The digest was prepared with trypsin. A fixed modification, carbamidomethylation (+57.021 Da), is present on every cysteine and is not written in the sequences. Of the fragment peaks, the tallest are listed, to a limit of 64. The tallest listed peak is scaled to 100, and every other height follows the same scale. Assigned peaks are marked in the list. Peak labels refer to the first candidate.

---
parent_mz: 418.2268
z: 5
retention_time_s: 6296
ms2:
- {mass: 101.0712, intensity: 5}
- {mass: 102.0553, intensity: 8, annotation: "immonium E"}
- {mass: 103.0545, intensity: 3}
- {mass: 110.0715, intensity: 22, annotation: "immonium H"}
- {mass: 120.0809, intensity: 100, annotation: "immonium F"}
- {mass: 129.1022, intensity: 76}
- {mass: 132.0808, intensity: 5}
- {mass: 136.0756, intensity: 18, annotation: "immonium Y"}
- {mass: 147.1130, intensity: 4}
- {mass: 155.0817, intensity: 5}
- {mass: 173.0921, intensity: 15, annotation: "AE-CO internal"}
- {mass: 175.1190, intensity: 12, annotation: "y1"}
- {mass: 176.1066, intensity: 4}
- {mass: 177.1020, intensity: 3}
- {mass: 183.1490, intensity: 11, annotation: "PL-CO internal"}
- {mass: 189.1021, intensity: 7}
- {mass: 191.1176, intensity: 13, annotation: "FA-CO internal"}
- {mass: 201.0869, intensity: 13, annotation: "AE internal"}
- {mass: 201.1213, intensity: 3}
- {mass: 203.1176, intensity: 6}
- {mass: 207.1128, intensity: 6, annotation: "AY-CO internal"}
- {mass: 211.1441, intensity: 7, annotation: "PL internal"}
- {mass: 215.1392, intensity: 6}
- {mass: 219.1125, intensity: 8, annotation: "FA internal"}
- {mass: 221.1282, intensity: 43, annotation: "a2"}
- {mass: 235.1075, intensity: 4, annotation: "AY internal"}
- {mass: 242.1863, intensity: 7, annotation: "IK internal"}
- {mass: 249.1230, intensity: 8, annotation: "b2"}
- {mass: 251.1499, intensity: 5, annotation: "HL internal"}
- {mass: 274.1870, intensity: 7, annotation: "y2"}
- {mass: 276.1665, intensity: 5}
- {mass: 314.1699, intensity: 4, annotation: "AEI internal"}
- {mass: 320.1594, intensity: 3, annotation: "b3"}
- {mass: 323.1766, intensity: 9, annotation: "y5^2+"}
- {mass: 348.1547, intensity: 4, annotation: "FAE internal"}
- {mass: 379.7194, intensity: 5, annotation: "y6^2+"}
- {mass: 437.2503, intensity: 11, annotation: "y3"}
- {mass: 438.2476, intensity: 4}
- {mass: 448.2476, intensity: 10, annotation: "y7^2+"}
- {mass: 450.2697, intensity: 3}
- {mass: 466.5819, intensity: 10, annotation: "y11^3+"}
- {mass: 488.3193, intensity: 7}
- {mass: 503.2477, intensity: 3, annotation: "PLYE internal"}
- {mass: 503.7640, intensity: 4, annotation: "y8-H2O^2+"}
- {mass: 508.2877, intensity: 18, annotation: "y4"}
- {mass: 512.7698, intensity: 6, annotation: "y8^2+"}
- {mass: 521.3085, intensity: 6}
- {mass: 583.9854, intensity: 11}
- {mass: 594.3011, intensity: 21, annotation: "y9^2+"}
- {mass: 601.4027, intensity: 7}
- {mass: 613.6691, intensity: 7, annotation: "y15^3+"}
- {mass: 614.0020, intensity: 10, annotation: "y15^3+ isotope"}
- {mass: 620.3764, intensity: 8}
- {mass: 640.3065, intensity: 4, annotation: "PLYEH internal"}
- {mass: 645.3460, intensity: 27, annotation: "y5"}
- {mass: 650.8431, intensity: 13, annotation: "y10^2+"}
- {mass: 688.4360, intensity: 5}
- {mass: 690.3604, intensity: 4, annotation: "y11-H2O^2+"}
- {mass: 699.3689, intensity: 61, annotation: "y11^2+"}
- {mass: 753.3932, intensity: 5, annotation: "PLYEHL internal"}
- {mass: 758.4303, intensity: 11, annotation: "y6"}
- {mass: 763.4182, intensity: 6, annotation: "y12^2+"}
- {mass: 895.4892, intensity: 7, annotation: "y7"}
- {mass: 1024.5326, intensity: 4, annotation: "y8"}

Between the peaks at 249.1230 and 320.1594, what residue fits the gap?
Measured gap 71.0364 versus residue mass 71.0371: a match to alanine (A).

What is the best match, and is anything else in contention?
TFAEIKPLYEHLHAYVR
Posterior probability: 0.99

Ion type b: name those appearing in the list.
b2 and b3.

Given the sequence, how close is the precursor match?
m/z (calc) = 418.2273; error = -1.1 ppm.